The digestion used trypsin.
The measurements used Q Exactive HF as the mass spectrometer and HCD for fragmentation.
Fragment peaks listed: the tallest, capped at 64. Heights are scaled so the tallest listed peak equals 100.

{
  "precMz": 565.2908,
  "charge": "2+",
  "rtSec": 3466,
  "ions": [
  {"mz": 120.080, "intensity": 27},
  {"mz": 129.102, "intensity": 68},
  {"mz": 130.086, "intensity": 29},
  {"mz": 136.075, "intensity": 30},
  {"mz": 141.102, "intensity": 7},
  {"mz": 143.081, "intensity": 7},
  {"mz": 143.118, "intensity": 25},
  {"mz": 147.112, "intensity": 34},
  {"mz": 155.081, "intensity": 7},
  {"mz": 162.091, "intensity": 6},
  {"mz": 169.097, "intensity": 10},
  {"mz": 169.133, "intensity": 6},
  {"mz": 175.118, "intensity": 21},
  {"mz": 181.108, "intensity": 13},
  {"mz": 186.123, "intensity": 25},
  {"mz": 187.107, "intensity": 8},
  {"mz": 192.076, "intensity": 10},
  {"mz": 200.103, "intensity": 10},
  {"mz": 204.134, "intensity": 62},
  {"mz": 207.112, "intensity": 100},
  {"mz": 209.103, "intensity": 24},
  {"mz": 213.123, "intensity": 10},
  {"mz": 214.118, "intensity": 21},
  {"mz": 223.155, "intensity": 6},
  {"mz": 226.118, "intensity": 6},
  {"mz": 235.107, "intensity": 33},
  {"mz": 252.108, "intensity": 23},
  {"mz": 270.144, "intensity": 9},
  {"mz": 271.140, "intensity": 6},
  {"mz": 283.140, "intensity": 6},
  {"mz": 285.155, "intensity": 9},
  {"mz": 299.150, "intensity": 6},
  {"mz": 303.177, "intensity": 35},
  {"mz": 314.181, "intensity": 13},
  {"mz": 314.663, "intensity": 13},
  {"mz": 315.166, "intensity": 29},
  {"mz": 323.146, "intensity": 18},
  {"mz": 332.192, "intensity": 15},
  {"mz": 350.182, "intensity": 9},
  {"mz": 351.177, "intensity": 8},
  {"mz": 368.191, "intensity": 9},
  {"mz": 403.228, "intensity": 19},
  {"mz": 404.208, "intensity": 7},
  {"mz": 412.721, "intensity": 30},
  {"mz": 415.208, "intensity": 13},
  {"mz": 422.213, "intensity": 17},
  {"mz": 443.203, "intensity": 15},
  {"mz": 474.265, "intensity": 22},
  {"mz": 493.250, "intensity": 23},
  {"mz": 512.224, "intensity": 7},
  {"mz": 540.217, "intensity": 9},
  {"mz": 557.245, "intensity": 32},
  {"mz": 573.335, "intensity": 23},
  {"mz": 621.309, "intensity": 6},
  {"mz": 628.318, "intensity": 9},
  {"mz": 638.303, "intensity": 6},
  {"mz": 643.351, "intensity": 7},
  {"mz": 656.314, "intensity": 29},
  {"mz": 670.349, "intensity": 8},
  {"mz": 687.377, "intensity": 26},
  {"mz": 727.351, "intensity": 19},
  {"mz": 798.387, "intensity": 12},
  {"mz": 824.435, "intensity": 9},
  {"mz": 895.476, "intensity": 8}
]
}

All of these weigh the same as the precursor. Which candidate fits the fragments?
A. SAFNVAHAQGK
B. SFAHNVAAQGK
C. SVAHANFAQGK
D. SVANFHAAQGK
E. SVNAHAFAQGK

Answer: B, SFAHNVAAQGK. Looking at matched b and y ions, we get 8 for A, 16 for B, 8 for C, 9 for D and 7 for E.

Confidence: secure
Marked peaks: 147.11: y1+ | 204.13: y2+ | 332.19: y3+ | 403.23: y4+ | 474.27: y5+ | 573.34: y6+ | 687.38: y7+ | 824.44: y8+ | 412.72: y8++ | 895.48: y9+ | 235.11: b2+ | 443.20: b4+ | 557.25: b5+ | 656.31: b6+ | 727.35: b7+ | 798.39: b8+ | 129.10: y1-H2O+ | 130.09: y1-NH3+ | 186.12: y2-H2O+ | 187.11: y2-NH3+ | 314.18: y3-H2O+ | 315.17: y3-NH3+ | 670.35: y7-NH3+ | 404.21: y8-NH3++ | 540.22: b5-NH3+ | 638.30: b6-H2O+ | 207.11: a2+ | 415.21: a4+ | 628.32: a6+ | 143.08: int(AA) | 181.11: int(AH-CO) | 200.10: int(AQ) | 209.10: int(AH) | 214.12: int(NV) | 252.11: int(HN) | 271.14: int(AAQ) | 285.16: int(NVA) | 323.15: int(AHN) | 351.18: int(HNV) | 422.21: int(AHNV) | 120.08: imm F